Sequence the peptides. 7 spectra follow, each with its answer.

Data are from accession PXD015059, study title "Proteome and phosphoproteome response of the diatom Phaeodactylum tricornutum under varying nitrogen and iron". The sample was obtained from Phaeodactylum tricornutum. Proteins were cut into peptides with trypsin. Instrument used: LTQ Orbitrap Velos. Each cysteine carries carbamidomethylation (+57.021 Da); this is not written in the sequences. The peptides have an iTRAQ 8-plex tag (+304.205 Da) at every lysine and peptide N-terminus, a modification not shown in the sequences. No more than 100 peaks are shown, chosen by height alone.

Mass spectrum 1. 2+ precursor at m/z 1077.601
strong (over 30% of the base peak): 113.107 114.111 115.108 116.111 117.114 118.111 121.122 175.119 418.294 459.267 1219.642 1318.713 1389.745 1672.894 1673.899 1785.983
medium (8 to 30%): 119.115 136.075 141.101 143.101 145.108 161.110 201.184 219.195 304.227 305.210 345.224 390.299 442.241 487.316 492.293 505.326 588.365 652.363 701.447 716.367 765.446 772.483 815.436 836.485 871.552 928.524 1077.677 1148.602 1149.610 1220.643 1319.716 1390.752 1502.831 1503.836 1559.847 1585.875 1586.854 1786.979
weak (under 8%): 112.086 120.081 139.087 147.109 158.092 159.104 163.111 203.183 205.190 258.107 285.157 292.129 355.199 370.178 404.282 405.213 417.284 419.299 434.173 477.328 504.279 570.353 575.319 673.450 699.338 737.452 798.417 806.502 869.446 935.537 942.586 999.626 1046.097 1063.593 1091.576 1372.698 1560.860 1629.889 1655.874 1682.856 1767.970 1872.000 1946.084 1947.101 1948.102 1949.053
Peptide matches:
- ISM[Oxidation]LAVAGYLVQENGIR (prob. 0.99)
Chemical formula: C88[13C]7H160N25[15N]O28S
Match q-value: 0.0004
Stretches of unproven order: Q12-E13, G15-I16
Assignments:
175.119  y1
345.224  y3
459.267  y4
716.367  y6
815.436  y7
928.524  y8
1091.576  y9
1148.602  y10
1219.642  y11
1318.713  y12
1389.745  y13
1502.831  y14
418.294  b1
505.326  b2
652.363  b3
765.446  b4
836.485  b5
158.092  y1-NH3
442.241  y4-NH3
699.338  y6-NH3
798.417  y7-NH3
1585.875  y15-CH4SO
1672.894  y16-CH4SO
487.316  b2-H2O
588.365  b3-CH4SO
701.447  b4-CH4SO
772.483  b5-CH4SO
871.552  b6-CH4SO
942.586  b7-CH4SO
390.299  a1
477.328  a2
737.452  a4
258.107  int(QE)
285.157  int(NGI)
292.129  int(AGY)
405.213  int(AGYL)
504.279  int(YLVQ)
112.086  R-NH3 immonium
136.075  Y immonium
305.210  intact tag
113.107  reporter ion
114.111  reporter ion
115.108  reporter ion
116.111  reporter ion
117.114  reporter ion
118.111  reporter ion
119.115  reporter ion
121.122  reporter ion
419.299  b1 isotope
1149.610  y10 isotope
1220.643  y11 isotope
1319.716  y12 isotope
1390.752  y13 isotope
1503.836  y14 isotope
1673.899  y16-CH4SO isotope

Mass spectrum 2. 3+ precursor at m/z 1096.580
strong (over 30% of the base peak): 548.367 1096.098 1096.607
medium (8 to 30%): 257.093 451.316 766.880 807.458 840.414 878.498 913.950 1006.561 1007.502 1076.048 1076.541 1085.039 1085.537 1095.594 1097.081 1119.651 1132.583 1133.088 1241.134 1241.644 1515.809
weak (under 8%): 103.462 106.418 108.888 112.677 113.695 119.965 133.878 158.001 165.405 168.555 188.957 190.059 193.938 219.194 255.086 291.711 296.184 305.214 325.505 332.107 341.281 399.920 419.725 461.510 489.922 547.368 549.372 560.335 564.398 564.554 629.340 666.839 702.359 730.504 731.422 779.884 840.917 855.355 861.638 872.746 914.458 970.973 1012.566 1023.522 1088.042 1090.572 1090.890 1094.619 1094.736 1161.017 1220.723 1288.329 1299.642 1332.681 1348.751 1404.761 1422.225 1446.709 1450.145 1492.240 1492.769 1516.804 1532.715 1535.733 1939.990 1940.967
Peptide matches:
- AGDALM[Oxidation]QPDIAEFFIQTIQACVPK (prob. 0.90)
Chemical formula: C133[13C]14H235N35[15N]2O43S2
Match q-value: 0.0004
From protein: Aldehyde dehydrogenase (PHATRDRAFT_31906, B7FPN7)
Stretches of unproven order: A1-Q7, P8-I10, A11-F14, Q16-T17, C21-V22
Assignments:
451.316  y1
548.367  y2
807.458  y4
878.498  y5
1006.561  y6
1119.651  y7
560.335  y7^2+
1348.751  y9
731.422  y10^2+
1007.502  b7
1332.681  b10
1939.990  b15
1132.583  y17-NH3^2+
1090.572  prec-H2O^3+
1090.890  prec-NH3^3+
305.214  intact tag
549.372  y2 isotope
1133.088  y17-NH3^2+ isotope

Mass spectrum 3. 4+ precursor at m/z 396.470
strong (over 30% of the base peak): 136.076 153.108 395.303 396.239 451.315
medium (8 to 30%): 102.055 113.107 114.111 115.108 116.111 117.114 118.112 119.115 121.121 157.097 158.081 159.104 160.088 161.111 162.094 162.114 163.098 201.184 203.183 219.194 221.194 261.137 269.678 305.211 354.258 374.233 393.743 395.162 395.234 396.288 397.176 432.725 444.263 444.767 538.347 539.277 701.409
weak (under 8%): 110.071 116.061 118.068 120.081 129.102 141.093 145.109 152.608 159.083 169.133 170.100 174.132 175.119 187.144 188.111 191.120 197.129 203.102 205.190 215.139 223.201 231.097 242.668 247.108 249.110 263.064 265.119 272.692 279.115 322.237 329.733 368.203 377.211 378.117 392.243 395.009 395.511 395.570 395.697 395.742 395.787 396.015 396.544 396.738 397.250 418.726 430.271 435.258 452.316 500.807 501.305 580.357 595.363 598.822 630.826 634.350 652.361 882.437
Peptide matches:
- SM[Oxidation]LTEYSK (prob. 0.99)
Chemical formula: C55[13C]14H115N15[15N]2O22S
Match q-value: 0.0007
From protein: Large ribosomal subunit protein uL10-like insertion domain-containing protein (PTTT1_LOCUS16988, A0A8J9X1H6)
Stretches of unproven order: T4-E5
Assignments:
451.315  y1
538.347  y2
269.678  y2^2+
701.409  y3
392.243  b1
539.277  b2
652.361  b3
634.350  b3-H2O
102.055  E immonium
136.076  Y immonium
305.211  intact tag
113.107  reporter ion
114.111  reporter ion
115.108  reporter ion
116.111  reporter ion
117.114  reporter ion
118.112  reporter ion
119.115  reporter ion
121.121  reporter ion
452.316  y1 isotope

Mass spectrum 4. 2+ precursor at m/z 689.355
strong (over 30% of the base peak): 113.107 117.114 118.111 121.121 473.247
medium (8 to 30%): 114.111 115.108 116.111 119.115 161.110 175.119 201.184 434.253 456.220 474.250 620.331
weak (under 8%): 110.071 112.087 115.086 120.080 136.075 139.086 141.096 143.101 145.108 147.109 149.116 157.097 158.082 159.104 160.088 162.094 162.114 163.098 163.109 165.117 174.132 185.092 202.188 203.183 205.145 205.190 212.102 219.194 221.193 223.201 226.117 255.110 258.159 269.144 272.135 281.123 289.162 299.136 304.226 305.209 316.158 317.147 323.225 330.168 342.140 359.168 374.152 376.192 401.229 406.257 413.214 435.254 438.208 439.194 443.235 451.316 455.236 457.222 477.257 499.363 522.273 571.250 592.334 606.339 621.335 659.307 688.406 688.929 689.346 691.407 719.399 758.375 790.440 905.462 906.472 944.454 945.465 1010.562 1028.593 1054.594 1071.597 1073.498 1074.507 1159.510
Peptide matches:
- EWVADPSNR (prob. 0.99)
Chemical formula: C53[13C]7H92N17[15N]O19
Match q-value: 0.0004
From protein: dolichyl-diphosphooligosaccharide--protein glycotransferase (PHATRDRAFT_55198, B7GE39)
Stretches of unproven order: none
Assignments:
175.119  y1
289.162  y2
376.192  y3
473.247  y4
659.307  y6
758.375  y7
944.454  y8
434.253  b1
620.331  b2
719.399  b3
790.440  b4
905.462  b5
272.135  y2-NH3
359.168  y3-NH3
455.236  y4-H2O
456.220  y4-NH3
571.250  y5-NH3
406.257  a1
592.334  a2
691.407  a3
157.097  int(PS-CO)
185.092  int(PS)
281.123  int(PSN-H2O)
299.136  int(PSN)
112.087  R-NH3 immonium
305.209  intact tag
113.107  reporter ion
114.111  reporter ion
115.108  reporter ion
116.111  reporter ion
117.114  reporter ion
118.111  reporter ion
119.115  reporter ion
121.121  reporter ion
435.254  b1 isotope
457.222  y4-NH3 isotope
474.250  y4 isotope
621.335  b2 isotope
906.472  b5 isotope
945.465  y8 isotope

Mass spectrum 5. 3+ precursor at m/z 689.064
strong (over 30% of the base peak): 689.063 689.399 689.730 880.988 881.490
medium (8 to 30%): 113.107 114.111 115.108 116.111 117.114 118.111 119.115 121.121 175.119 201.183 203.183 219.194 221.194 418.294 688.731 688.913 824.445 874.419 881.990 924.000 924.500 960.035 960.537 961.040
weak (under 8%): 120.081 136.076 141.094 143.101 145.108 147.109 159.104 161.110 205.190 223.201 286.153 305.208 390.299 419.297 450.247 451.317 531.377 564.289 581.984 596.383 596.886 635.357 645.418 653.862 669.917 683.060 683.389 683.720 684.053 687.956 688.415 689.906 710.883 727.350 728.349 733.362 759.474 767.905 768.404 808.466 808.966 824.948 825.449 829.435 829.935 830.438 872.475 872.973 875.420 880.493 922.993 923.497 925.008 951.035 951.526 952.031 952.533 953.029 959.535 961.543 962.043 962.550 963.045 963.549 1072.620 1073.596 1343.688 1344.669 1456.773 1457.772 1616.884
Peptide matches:
- LLNNKFYNFQR (prob. 0.99)
Chemical formula: C82[13C]14H149N25[15N]2O23
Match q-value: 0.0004
From protein: Lipoprotein, type 6 (PHATRDRAFT_54971, B7G935)
Stretches of unproven order: F9-Q10
Assignments:
175.119  y1
450.247  y3
564.289  y4
727.350  y5
874.419  y6
653.862  y7^2+
710.883  y8^2+
767.905  y9^2+
824.445  y10^2+
418.294  b1
531.377  b2
645.418  b3
759.474  b4
596.383  b5^2+
669.917  b6^2+
808.466  b8^2+
286.153  y2-NH3
390.299  a1
683.060  prec-H2O^3+
683.389  prec-NH3^3+
689.063  prec^3+
136.076  Y immonium
113.107  reporter ion
114.111  reporter ion
115.108  reporter ion
116.111  reporter ion
117.114  reporter ion
118.111  reporter ion
119.115  reporter ion
121.121  reporter ion
419.297  b1 isotope
596.886  b5^2+ isotope
683.720  prec-NH3^3+ isotope
684.053  prec-NH3^3+ 2nd isotope
689.399  prec^3+ isotope
689.730  prec^3+ 2nd isotope
728.349  y5 isotope
768.404  y9^2+ isotope
808.966  b8^2+ isotope
824.948  y10^2+ isotope
825.449  y10^2+ 2nd isotope
875.420  y6 isotope

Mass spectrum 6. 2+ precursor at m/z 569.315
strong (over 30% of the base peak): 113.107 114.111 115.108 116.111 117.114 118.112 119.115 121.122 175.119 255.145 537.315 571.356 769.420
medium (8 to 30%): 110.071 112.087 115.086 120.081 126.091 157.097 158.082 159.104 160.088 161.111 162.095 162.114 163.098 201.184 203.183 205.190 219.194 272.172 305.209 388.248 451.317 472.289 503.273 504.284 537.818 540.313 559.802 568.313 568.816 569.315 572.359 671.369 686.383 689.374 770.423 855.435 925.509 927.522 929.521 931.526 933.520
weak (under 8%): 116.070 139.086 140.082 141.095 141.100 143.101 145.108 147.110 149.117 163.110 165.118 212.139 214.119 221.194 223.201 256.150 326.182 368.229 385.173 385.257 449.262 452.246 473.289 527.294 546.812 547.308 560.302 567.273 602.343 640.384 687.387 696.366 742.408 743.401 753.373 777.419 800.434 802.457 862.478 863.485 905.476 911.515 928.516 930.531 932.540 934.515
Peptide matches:
- M[Oxidation]DVSLPR (prob. 0.99)
Chemical formula: C41[13C]7H84N13[15N]O15S
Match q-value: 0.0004
From protein: Uncharacterized protein (PTTT1_LOCUS44620, A0A8J9X8T6)
Stretches of unproven order: none
Assignments:
175.119  y1
272.172  y2
385.257  y3
472.289  y4
571.356  y5
686.383  y6
452.246  b1
567.273  b2
753.373  b4
255.145  y2-NH3
368.229  y3-NH3
503.273  b2-CH4SO
602.343  b3-CH4SO
689.374  b4-CH4SO
802.457  b5-CH4SO
537.315  prec-CH4SO^2+
569.315  prec^2+
112.087  R-NH3 immonium
113.107  reporter ion
114.111  reporter ion
115.108  reporter ion
116.111  reporter ion
117.114  reporter ion
118.112  reporter ion
119.115  reporter ion
121.122  reporter ion
256.150  y2-NH3 isotope
473.289  y4 isotope
537.818  prec-CH4SO^2+ isotope
572.359  y5 isotope
687.387  y6 isotope

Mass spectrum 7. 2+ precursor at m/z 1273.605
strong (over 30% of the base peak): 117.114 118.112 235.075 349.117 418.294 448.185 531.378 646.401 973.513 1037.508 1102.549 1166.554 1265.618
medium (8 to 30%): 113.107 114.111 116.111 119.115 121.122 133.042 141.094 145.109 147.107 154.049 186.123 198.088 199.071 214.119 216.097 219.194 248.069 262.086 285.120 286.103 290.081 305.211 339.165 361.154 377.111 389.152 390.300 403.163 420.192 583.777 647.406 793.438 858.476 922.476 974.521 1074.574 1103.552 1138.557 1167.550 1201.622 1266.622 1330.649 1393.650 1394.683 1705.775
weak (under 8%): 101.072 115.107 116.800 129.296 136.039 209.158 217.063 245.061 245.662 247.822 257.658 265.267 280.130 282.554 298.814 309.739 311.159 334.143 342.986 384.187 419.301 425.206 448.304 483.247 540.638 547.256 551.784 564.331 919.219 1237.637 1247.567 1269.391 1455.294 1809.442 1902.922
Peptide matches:
- ILDM[Oxidation]EDEVQSCEVVSM[Oxidation]NVL (prob. 0.90)
Chemical formula: C98[13C]7H176N25[15N]O40S3
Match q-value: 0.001
From protein: Translation elongation factor EF1B beta/delta subunit guanine nucleotide exchange domain-containing protein (PTTT1_LOCUS28920, A0A8J9SBF4)
Stretches of unproven order: Q9-L19
Assignments:
418.294  b1
531.378  b2
646.401  b3
793.438  b4
922.476  b5
1037.508  b6
1166.554  b7
1265.618  b8
973.513  b6-CH4SO
1102.549  b7-CH4SO
1201.622  b8-CH4SO
1705.775  b12-CH4SO
390.300  a1
1138.557  a7
334.143  int(VSM[Oxidation])
349.117  int(SM[Oxidation]N)
361.154  int(M[Oxidation]NV)
377.111  int(SCE)
448.185  int(VSM[Oxidation]N)
133.042  C(cam) immonium
305.211  intact tag
113.107  reporter ion
114.111  reporter ion
115.107  reporter ion
116.111  reporter ion
117.114  reporter ion
118.112  reporter ion
119.115  reporter ion
121.122  reporter ion
419.301  b1 isotope
647.406  b3 isotope
974.521  b6-CH4SO isotope
1103.552  b7-CH4SO isotope
1167.550  b7 isotope
1266.622  b8 isotope